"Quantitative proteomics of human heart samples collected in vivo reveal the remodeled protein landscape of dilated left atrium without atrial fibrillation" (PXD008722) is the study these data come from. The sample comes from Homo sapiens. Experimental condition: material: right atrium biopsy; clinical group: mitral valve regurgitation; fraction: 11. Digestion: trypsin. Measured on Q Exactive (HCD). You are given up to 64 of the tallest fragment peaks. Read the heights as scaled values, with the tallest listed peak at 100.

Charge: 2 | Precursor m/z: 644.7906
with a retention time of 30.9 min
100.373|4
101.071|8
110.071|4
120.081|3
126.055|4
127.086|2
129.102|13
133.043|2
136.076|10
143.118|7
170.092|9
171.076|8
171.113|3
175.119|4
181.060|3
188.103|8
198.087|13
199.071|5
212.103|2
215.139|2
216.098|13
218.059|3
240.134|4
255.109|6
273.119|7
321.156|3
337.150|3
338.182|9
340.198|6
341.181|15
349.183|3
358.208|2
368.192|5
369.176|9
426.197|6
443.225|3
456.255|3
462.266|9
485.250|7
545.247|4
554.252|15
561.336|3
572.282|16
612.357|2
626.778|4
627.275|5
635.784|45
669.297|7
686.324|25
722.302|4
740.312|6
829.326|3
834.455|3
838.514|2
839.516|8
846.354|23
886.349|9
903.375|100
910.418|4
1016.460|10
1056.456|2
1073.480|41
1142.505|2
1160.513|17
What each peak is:
101.071	a1
120.081	immonium F
133.043	immonium C(cam)
136.076	immonium Y
143.118	int(GL-28)
171.113	int(GL)
188.103	a2
198.087	b2-18
199.071	b2-17
216.098	b2
218.059	int(GC[+57.0215])
255.109	b3-18
273.119	b3
321.156	y2-17
338.182	y2
368.192	b4-18
369.176	b4-17
426.197	b5-17
443.225	b5
485.250	y3
545.247	b10-18^2+
554.252	b10^2+
572.282	y4
635.784	p-18^2+
669.297	y5-17
686.324	y5
829.326	y6-17
846.354	y6
886.349	y7-17
903.375	y7
1016.460	y8
1056.456	y9-17
1073.480	y9
1142.505	y10-18
1160.513	y10
Candidate sequences:
#1 QSGLGC[+57.0215]NSFRY | 0.99
Modifications: carbamidomethylation on C6 | Molecular formula: C54H81N17O18S | Calculated mass: 1287.5666 Da | Share of listed intensity explained: 76% | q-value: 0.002 | Protein's organism: Homo sapiens | Precursor neutral mass: 1287.567 Da